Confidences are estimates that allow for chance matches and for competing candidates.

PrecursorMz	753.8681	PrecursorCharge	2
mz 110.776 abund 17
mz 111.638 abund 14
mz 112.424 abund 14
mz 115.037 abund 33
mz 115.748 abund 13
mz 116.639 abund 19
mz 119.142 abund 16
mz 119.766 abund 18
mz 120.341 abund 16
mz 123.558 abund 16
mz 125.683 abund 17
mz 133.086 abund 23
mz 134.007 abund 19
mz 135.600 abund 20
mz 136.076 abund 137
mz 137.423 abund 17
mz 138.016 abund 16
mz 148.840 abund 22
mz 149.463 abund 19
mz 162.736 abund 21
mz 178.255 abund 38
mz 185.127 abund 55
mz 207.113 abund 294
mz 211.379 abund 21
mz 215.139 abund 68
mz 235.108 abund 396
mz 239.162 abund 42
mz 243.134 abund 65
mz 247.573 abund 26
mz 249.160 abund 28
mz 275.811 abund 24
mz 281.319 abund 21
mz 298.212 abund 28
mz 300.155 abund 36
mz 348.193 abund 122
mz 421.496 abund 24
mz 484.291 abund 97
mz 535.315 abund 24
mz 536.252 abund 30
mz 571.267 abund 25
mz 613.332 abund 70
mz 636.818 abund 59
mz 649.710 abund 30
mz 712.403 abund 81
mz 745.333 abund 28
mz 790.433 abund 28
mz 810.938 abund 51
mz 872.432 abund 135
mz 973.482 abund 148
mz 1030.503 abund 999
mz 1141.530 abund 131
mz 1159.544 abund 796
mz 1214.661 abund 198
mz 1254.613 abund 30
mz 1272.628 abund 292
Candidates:
  AYLEGTC[Carbamidomethyl]VEWLR[Label:13C(6)15N(4)], 99%
Calculated mass: 1505.7212 Da; Error: +0.3 ppm; Explained intensity: 81%; Bonds covered: 10 of 11; Order not shown by the fragments: A1-Y2
Annotation: 136.076 (immonium Y); 185.127 (y1+); 207.113 (a2+); 215.139 (int. LE-CO); 235.108 (b2+); 243.134 (int. LE); 298.212 (y2+); 300.155 (int. LEG); 348.193 (b3+); 484.291 (y3+); 571.267 (y9-H2O++); 613.332 (y4+); 636.818 (y10++); 712.403 (y5+); 872.432 (y6+); 973.482 (y7+); 1030.503 (y8+); 1141.530 (y9-H2O+); 1159.544 (y9+); 1254.613 (y10-H2O+); 1272.628 (y10+)

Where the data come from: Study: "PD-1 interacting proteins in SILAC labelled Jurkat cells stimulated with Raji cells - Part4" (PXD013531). The biological material was derived from Homo sapiens. The study identifies proteins that interact with PD-1 in Jurkat T cells expressing Twin-Strep-tagged PD-1 after contact with SILAC heavy-labelled Raji B cells, expressing or lacking PD-L1, that present the superantigen SEE. Cells were analysed before stimulation and after 2 min of stimulation, in three independent replicates. Experimental condition: strain: Jurkat T cells with heavy-labelled Raji B cells; material: PD-1-OST affinity-purified complexes from cell lysate; extract: Strep-Tactin affinity purification. Enzyme: trypsin. The mass spectrometer used for acquisition was Orbitrap Fusion Lumos. Processing: isotope clusters collapsed and converted to charge 1; other peaks left as measured.